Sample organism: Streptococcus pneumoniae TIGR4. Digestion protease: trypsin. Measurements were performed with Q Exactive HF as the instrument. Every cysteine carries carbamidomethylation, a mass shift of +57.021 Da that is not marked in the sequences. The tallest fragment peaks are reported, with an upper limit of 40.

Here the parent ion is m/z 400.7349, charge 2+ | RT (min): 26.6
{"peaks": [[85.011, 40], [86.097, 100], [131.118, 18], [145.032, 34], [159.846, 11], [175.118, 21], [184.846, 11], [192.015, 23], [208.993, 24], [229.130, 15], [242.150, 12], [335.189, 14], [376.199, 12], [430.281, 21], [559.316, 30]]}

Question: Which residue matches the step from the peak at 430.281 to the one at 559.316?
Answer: Observed 129.035, residue mass 129.043, matched to glutamate (E).

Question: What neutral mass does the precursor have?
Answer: Result 799.455 Da; calc: (m/z − 1.00728) × 2.

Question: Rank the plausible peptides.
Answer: LQEALAR
Confidence in the match: very likely, 95%

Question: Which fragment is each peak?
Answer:
mz,ion
175.118,y1+
430.281,y4+
559.316,y5+
242.150,b2+
229.130,y2-NH3+
335.189,y6-H2O++
86.097,imm L/I

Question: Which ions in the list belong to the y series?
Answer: y1, y4 and y5.

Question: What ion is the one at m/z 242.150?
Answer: Peak m/z 242.150 -> b2+: the first 2 residues (LQ), charge 1+.

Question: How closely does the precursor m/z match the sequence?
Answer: The mass error is +0.1 ppm, as the calculated m/z is 400.7349.